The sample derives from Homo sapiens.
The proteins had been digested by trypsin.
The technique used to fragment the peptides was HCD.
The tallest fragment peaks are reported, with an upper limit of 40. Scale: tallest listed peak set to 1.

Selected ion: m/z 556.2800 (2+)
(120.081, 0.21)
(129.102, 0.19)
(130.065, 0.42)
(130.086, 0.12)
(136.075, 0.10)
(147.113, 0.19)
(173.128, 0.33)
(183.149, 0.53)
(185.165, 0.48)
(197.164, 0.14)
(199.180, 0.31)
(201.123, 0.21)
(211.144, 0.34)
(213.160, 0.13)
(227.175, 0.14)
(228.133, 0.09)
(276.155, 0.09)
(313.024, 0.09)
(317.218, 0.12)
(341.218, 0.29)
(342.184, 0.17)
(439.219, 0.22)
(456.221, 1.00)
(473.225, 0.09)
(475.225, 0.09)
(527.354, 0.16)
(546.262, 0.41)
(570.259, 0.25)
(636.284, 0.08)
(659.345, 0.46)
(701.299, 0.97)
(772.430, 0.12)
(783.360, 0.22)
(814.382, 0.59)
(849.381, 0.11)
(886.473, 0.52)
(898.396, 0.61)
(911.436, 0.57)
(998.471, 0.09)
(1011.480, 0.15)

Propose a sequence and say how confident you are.
LSPLMMYEK
Match probability: 99%

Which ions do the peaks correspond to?
129.102: y1-H2O
130.086: y1-NH3
136.075: immonium Y
147.113: y1
173.128: a2
183.149: int(PL-CO)
201.123: b2
211.144: int(PL)
276.155: y2
342.184: int(PLM)
439.219: y3
456.221: y7^2
473.225: int(PLMM)
570.259: y4
636.284: int(PLMMY)
701.299: y5
814.382: y6
911.436: y7
998.471: y8

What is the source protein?
Sentrin-specific protease 5 (SENP5, Q96HI0), residues 227 to 235.